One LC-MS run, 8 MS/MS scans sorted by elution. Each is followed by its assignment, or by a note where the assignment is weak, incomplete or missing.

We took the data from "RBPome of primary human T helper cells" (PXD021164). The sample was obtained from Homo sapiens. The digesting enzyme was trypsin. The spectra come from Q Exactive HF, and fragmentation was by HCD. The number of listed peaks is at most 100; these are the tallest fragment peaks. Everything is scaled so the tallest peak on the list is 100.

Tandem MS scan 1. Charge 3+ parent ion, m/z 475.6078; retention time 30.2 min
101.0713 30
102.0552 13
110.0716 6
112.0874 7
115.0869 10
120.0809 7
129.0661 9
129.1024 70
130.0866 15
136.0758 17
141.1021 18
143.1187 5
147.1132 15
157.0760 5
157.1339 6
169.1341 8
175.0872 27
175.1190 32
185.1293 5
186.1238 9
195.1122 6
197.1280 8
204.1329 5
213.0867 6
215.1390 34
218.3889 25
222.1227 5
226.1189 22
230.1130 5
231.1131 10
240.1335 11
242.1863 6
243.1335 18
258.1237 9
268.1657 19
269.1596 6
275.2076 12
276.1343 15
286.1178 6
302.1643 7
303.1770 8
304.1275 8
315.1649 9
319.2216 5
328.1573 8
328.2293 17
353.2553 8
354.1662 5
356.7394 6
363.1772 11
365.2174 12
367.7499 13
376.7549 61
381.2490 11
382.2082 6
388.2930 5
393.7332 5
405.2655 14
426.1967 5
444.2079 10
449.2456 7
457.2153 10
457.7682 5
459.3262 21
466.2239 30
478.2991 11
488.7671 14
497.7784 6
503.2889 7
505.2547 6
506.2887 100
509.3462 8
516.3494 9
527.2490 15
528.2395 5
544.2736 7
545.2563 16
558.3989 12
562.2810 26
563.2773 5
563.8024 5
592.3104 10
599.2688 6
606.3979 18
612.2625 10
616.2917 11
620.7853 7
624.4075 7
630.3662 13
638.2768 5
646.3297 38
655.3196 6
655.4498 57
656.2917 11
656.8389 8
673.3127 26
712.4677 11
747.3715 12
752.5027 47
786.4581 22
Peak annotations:
mz,ion
101.0713,immonium Q
102.0552,immonium E
129.1024,y1-H2O
130.0866,y1-NH3
147.1132,y1
186.1238,b1
268.1657,int. PVA
275.2076,y2
315.1649,b2
328.1573,b5-H2O++
328.2293,y6++
365.2174,int. PPVA
376.7549,y7++
381.2490,int. PVAL
388.2930,y3
426.1967,b3-H2O
444.2079,b3
459.3262,y4
478.2991,int. PPVAL
509.3462,int. PVALK
527.2490,b4-H2O
545.2563,b4
558.3989,y5
606.3979,int. PPVALK
655.4498,y6
656.2917,b5-NH3
673.3127,b5
752.5027,y7
Possible sequences:
* (cam)-KEETQPPVALKK | 55%
* KE(cam)ETQPPVALKK | 10%
* KEE(cam)TQPPVALKK | 5%
Positional isomers that this scan does not fully resolve.

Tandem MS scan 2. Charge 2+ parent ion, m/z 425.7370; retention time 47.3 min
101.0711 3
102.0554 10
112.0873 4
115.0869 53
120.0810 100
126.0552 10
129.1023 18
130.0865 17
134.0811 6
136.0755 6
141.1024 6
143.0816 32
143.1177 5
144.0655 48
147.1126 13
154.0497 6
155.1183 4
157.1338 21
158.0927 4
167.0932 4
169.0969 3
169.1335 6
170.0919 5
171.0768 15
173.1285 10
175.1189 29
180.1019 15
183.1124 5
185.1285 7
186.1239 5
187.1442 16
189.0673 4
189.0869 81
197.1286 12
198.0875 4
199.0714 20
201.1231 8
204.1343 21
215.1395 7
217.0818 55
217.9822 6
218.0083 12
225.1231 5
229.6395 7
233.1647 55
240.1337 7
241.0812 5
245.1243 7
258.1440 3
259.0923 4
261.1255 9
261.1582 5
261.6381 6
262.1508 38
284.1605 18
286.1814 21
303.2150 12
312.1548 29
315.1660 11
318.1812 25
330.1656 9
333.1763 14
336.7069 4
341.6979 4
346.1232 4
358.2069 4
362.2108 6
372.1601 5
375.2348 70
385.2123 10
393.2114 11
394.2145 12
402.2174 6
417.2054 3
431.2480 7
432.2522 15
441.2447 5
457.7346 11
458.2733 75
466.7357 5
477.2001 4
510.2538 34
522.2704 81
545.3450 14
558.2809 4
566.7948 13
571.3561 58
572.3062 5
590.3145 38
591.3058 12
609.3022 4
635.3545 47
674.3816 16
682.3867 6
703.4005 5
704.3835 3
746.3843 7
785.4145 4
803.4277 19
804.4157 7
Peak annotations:
mz,ion
120.0810,immonium F
129.1023,y1-H2O
130.0865,y1-NH3
147.1126,y1
233.1647,a2
258.1440,y4-H2O++
261.1582,b2
315.1660,y2-H2O
318.1812,b3
333.1763,y2
572.3062,y5-H2O
590.3145,y5
703.4005,y6
Possible sequences:
* FLGTVE(cam)K | 75%

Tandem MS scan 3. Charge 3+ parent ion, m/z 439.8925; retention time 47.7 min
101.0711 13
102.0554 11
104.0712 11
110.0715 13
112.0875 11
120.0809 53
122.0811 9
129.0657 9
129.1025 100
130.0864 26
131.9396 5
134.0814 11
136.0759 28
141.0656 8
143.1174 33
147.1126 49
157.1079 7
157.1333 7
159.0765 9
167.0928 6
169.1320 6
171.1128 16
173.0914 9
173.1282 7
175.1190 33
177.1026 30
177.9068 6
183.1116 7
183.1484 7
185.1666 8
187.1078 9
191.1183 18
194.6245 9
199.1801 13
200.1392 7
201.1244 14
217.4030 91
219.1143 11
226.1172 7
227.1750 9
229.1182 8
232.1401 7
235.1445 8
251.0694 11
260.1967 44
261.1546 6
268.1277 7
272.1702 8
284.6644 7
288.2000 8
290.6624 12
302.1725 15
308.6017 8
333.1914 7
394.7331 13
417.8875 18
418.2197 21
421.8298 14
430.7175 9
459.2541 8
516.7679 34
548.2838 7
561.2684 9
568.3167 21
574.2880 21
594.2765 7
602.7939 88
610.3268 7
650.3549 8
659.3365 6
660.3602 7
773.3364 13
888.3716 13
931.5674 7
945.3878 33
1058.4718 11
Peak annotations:
mz,ion
102.0554,immonium E
112.0875,immonium R-NH3
129.1025,y1-H2O
130.0864,y1-NH3
143.1174,a2
147.1126,y1
171.1128,b2
260.1967,y2
268.1277,b3-H2O
394.7331,y6++
459.2541,y7++
516.7679,y8++
574.2880,y9++
594.2765,y10-NH3++
602.7939,y10++
659.3365,p++
1058.4718,b9
Possible sequences:
* LGDDEVRTD(cam)LK | 65%
* LGDDE(cam)VRTDLK | 5%
Positional isomers that this scan does not fully resolve.

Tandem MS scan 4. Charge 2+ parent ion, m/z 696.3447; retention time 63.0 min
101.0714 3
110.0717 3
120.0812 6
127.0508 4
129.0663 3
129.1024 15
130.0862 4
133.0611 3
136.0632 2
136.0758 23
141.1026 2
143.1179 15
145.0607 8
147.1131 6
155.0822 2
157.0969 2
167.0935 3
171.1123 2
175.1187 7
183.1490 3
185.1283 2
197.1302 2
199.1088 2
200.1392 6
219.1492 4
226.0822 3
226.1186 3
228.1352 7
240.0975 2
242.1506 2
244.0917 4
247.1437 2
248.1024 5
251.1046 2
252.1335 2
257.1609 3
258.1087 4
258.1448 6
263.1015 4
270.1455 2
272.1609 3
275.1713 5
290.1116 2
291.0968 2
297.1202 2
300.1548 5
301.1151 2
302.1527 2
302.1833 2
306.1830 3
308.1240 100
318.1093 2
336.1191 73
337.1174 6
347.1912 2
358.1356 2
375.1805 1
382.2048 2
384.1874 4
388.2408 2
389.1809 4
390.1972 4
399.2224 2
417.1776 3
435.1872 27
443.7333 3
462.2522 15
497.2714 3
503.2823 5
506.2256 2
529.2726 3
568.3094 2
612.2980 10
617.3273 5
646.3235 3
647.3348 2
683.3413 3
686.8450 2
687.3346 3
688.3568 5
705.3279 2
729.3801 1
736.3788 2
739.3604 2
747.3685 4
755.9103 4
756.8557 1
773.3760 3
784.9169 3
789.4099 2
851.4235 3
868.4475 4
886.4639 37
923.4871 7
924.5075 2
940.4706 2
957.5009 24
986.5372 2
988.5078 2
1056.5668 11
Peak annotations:
mz,ion
101.0714,immonium Q
129.1024,y1-H2O
130.0862,y1-NH3
136.0758,immonium Y
143.1179,int. VA-CO
145.0607,a1
147.1131,y1
171.1123,int. VA
199.1088,int. PT
200.1392,int. NL-CO
228.1352,int. NL
244.0917,int. DQ
252.1335,int. APT-H2O
257.1609,y2-H2O
258.1448,y2-NH3
270.1455,int. APT
275.1713,y2
308.1240,a2
318.1093,b2-H2O
336.1191,b2
384.1874,int. PTAN
390.1972,y3
417.1776,b3-H2O
435.1872,b3
443.7333,y8++
497.2714,int. PTANL
503.2823,y4
506.2256,b4
612.2980,int. PTANLD
617.3273,y5
687.3346,p-H2O++
688.3568,y6
789.4099,y7
868.4475,y8-H2O
886.4639,y8
940.4706,y9-NH3
957.5009,y9
1056.5668,y10
Possible sequences:
* (cam)-DYVAPTANLDQK | 35%
* D(cam)YVAPTANLDQK | 35%
Positional isomers that this scan does not fully resolve.

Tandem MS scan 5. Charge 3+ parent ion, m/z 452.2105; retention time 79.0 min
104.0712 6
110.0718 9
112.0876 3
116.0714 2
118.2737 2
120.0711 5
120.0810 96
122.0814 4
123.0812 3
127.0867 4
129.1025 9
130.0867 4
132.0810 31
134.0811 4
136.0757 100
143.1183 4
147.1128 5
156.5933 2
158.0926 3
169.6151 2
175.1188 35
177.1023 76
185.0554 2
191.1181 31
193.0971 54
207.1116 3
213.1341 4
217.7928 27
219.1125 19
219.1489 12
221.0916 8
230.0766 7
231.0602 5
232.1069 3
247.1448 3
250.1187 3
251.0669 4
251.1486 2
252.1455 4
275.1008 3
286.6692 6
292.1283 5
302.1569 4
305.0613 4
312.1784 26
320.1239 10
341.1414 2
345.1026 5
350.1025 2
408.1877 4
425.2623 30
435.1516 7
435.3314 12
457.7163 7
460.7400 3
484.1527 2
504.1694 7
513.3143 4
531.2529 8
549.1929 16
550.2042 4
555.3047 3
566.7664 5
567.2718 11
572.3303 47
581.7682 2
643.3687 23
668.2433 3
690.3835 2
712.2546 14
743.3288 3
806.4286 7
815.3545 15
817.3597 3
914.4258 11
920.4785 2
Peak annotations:
mz,ion
110.0718,immonium H
112.0876,immonium R-NH3
120.0810,immonium F
136.0757,immonium Y
156.5933,y2++
158.0926,y1-NH3
175.1188,y1
177.1023,a1
191.1181,int. AF-CO
213.1341,y3++
219.1125,int. AF
230.0766,int. DN
231.0602,int. DD
251.1486,int. LH
286.6692,y4++
292.1283,a2
312.1784,y2
320.1239,b2
345.1026,int. DDN
425.2623,y3
435.1516,b3
460.7400,y7++
549.1929,b4
555.3047,y4-NH3
566.7664,y9-H2O++
572.3303,y4
643.3687,y5
712.2546,b5
806.4286,y6
920.4785,y7
Possible sequences:
* (cam)-FDDNYAFLHR | 70%
* FD(cam)DNYAFLHR | 5%
Positional isomers that this scan does not fully resolve.

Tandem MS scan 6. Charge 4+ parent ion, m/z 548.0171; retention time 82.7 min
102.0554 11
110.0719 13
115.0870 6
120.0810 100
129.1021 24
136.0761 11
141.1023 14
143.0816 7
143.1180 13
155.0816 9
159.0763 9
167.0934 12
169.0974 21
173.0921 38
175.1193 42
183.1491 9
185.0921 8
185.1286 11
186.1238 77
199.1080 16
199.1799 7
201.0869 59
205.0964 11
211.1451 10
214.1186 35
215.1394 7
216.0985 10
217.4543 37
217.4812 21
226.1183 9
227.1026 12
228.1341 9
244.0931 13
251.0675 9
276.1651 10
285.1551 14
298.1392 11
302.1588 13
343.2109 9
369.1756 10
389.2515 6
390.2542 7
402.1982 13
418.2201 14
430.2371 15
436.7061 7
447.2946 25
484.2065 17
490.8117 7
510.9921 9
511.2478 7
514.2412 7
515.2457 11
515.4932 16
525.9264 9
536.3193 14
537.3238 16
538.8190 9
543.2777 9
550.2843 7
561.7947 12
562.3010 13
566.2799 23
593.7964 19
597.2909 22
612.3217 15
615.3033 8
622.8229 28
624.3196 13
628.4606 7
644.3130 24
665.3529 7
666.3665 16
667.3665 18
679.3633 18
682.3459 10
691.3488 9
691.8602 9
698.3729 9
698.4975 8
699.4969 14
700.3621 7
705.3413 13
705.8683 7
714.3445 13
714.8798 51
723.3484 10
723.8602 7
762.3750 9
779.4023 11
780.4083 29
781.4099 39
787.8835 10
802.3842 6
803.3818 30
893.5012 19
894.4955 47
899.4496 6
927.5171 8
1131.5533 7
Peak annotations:
mz,ion
102.0554,immonium E
110.0719,immonium H
120.0810,immonium F
175.1193,y1
183.1491,a2
211.1451,b2
550.2843,y8++
561.7947,y9-CH4SO++
562.3010,y9-CH4SO++ M+1
593.7964,y9++
597.2909,b6
612.3217,y10-CH4SO++
615.3033,y4
644.3130,y10++
698.3729,y5-CH4SO
705.3413,b14-H2O++
714.3445,b14++
723.3484,y12++
762.3750,y5
787.8835,b15++
Possible sequences:
* LPEAADFGTTSSLHFVH(cam)M(ox)R | 70%

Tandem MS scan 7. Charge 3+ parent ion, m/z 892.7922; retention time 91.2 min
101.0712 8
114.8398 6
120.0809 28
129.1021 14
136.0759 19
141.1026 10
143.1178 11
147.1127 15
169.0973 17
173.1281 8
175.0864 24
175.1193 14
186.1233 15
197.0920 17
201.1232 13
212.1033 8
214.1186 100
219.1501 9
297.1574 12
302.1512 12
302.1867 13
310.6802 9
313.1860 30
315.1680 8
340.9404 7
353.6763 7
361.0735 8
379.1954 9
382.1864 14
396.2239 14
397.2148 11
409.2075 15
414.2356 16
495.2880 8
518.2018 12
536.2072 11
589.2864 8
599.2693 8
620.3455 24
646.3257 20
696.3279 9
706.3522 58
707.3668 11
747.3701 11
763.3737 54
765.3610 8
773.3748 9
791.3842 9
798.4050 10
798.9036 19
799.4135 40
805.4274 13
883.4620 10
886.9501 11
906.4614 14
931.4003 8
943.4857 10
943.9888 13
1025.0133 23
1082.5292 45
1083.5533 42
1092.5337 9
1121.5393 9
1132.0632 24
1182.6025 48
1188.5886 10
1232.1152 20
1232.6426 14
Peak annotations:
mz,ion
120.0809,immonium F
136.0759,immonium Y
141.1026,int. PA-CO
169.0973,int. PA
173.1281,int. VT-CO
175.1193,y1
186.1233,a2
197.0920,b2-NH3
201.1232,int. VT
214.1186,b2
297.1574,int. NVT-H2O
313.1860,b3
315.1680,int. NVT
353.6763,y6++
396.2239,b4-H2O
397.2148,b4-NH3
414.2356,b4
495.2880,b5-H2O
706.3522,y6
773.3748,b7-H2O
791.3842,b7
805.4274,y7
886.9501,y16++
906.4614,y8
943.4857,y17++
943.9888,y17++ M+1
1025.0133,y18++
1082.5292,y19++
1092.5337,y9
1132.0632,y20++
1182.6025,y21++
1232.1152,y22++
Possible sequences:
* VNVTVDYIRPASPATE(cam)TVPAFSER | 90%
Intensity explained: 56%
Protein: Staphylococcal nuclease domain-containing protein 1 (SND1, Q7KZF4)
Order not fixed by the main ion series: V1-N2, R9-T15, P19-E23

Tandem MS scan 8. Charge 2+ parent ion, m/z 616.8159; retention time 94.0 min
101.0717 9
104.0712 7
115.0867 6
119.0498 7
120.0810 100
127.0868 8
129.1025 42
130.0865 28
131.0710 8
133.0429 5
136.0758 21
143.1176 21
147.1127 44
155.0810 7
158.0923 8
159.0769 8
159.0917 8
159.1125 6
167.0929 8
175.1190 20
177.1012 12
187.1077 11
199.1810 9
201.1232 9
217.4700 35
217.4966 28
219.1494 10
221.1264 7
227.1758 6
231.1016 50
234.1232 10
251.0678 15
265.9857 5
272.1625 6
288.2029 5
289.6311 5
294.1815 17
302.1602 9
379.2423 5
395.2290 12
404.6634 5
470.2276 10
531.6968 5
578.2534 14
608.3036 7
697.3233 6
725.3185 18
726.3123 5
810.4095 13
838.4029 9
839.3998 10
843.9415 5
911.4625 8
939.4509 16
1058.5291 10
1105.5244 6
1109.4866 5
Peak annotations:
mz,ion
120.0810,immonium F
129.1025,y1-H2O
130.0865,y1-NH3
133.0429,immonium C(cam)
147.1127,y1
289.6311,b4++
294.1815,y2
395.2290,y3
470.2276,b7++
578.2534,b4
608.3036,p-NH3++
697.3233,a5
725.3185,b5
810.4095,a6
838.4029,b6
939.4509,b7
Possible sequences:
* (cam)-RGFC(cam)FITFK | 60%